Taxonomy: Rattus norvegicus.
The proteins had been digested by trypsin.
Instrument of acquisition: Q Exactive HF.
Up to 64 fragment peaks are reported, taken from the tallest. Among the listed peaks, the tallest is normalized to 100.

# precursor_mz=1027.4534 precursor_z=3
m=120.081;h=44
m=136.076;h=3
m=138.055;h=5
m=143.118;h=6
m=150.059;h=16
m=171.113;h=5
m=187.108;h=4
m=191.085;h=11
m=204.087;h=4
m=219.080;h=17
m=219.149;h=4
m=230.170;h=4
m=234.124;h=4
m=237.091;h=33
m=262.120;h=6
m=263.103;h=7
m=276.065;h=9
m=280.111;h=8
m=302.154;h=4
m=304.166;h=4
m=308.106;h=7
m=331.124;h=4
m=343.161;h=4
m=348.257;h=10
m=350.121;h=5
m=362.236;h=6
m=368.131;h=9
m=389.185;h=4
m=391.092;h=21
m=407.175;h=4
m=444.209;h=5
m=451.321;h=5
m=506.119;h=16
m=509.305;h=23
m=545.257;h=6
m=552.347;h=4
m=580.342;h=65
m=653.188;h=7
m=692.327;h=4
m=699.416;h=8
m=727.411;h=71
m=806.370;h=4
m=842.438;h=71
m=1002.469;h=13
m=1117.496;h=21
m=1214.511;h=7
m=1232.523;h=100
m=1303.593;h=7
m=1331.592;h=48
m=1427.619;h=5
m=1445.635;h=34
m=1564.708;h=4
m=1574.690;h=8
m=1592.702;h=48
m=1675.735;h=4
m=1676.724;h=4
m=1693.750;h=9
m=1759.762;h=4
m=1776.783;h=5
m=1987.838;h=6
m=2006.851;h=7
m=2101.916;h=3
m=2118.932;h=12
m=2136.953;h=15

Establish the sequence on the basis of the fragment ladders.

The neutral mass calculated from the precursor m/z 1027.4534 and charge 3+ is 3079.338 Da.

Reading from the C-terminal end, the y series starts at water plus a proton (19.018):
y1 150.059: +131.041 = M
y2 237.091: +87.032 = S
y3 368.131: +131.040 = M
Spacing between the final y ion and MH+: 2712.21 = a stretch that the mass alone does not identify

The b series goes from the N-terminus, and its starting value is a proton (1.007):
b1 362.236: +361.229 = G with the terminal +304.21
b2 509.305: +147.069 = F
b3 580.342: +71.037 = A
b4 727.411: +147.069 = F
b5 842.438: +115.027 = D
b6 1002.469: +160.031 = C(+57.02)
b7 1117.496: +115.027 = D
b8 1232.523: +115.027 = D
b9 1331.592: +99.069 = V
b10 1445.635: +114.043 = N
b11 1592.702: +147.067 = F
b12 1693.750: +101.048 = T
b? 2136.953: +443.203 = a stretch that the mass alone does not identify

Across the two ladders, b 2136.953 to the complement of y 368.131: 576.27 = a stretch that the mass alone does not identify

Result: [TMTpro]-GFAFDC[Carbamidomethyl]DDVNFT[gap 443.203][gap 576.27]MSM, incomplete where a mass is shown.

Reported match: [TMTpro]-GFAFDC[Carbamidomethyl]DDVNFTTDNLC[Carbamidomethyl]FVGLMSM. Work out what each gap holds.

- TDNL: calculated 443.202, observed 443.203
- C[Carbamidomethyl]FVGL: calculated 576.273, observed 576.27
The whole peptide comes to 3079.340 Da, against 3079.338 measured.

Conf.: confident
Annotation:
immonium F	120.081
internal GL-CO	143.118
y1	150.059
internal GL	171.113
y2-H2O	219.080
internal NF-CO	234.124
y2	237.091
internal NF	262.120
internal FD	263.103
internal DC[Carbamidomethyl]	276.065
internal C[Carbamidomethyl]F-CO	280.111
internal GLM	302.154
internal FVG	304.166
internal C[Carbamidomethyl]F	308.106
internal TDN	331.124
internal DNL	343.161
y3-H2O	350.121
b1	362.236
y3	368.131
internal GLMS	389.185
internal DC[Carbamidomethyl]D	391.092
internal C[Carbamidomethyl]FV	407.175
internal TDNL	444.209
internal DC[Carbamidomethyl]DD	506.119
b2	509.305
a3	552.347
b3	580.342
a4	699.416
b4	727.411
b5	842.438
b6	1002.469
b7	1117.496
b8-H2O	1214.511
b8	1232.523
a9	1303.593
b9	1331.592
b10-H2O	1427.619
b10	1445.635
a11	1564.708
b11-H2O	1574.690
b11	1592.702
b12-H2O	1675.735
b12-NH3	1676.724
b12	1693.750
b13-H2O	1776.783
b15-NH3	2006.851
b16-H2O	2118.932
b16	2136.953